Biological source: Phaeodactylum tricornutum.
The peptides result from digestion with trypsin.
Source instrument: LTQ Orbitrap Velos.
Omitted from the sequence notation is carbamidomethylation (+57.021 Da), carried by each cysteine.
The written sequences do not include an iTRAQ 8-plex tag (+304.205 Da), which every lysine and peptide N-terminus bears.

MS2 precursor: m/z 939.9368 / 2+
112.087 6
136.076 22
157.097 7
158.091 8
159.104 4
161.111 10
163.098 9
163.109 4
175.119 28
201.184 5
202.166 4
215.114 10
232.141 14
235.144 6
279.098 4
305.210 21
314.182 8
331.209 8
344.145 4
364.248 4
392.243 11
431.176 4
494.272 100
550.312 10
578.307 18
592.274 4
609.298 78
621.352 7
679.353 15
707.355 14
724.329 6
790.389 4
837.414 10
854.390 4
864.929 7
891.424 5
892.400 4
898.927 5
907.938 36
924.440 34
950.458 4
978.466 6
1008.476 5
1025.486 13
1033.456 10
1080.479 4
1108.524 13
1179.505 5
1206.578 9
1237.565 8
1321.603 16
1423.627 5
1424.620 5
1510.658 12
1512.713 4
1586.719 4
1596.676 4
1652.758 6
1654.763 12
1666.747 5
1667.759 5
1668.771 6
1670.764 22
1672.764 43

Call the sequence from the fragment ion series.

For precursor m/z 939.9368 and charge 2+: neutral mass 1877.859 Da.

The y-ion series, read from the C-terminus, with a start of 19.018 (water plus a proton):
y1 175.119: +156.101 = R
y2 232.141: +57.022 = G
y3 331.209: +99.068 = V
y4 494.272: +163.063 = Y
y5 609.298: +115.026 = D
y6 724.329: +115.031 = D
y7 837.414: +113.085 = L/I
y8 924.440: +87.026 = S
y9 1025.486: +101.046 = T
Gap from the last y ion to MH+: 853.38 = a gap that this step does not resolve

From a start of one proton (1.007), the b ions read from the N-terminal end:
b1 392.243: +391.236 = S with the terminal +304.21
b(n) 578.307: +186.064 = a gap consistent with W, or A + D, or E + G
b(n) 707.355: +129.048 = E
b(n) 854.390: +147.035 = M(+15.99)

Reading, N- to C-terminus: S[gap 186.064]EM(ox)TSLDDYVGR (unresolved stretches are given as masses). L is written for L/I.

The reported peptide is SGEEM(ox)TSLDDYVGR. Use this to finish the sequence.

GE weighs 186.064, for the gap of 186.064.
Peptide mass: 1877.862 Da (calculated).

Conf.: 0.99
Peak identities: 175.12 y1, 232.14 y2, 331.21 y3, 494.27 y4, 609.30 y5, 724.33 y6, 837.41 y7, 924.44 y8, 1025.49 y9, 392.24 b1, 578.31 b3, 707.36 b4, 854.39 b5, 158.09 y1-NH3, 215.11 y2-NH3, 314.18 y3-NH3, 592.27 y5-NH3, 1008.48 y9-NH3, 1108.52 y10-CH4SO, 1237.57 y11-CH4SO, 1423.63 y13-CH4SO, 790.39 b5-CH4SO, 978.47 b7-CH4SO, 1206.58 b9-CH4SO, 1321.60 b10-CH4SO, 364.25 a1, 550.31 a3, 679.35 a4, 907.94 precursor-CH4SO(2+), 157.10 int(VG), 279.10 int(DY), 344.15 int(LDD), 431.18 int(SLDD), 112.09 imm R-NH3, 136.08 imm Y, 305.21 whole tag, 1424.62 y13-CH4SO+i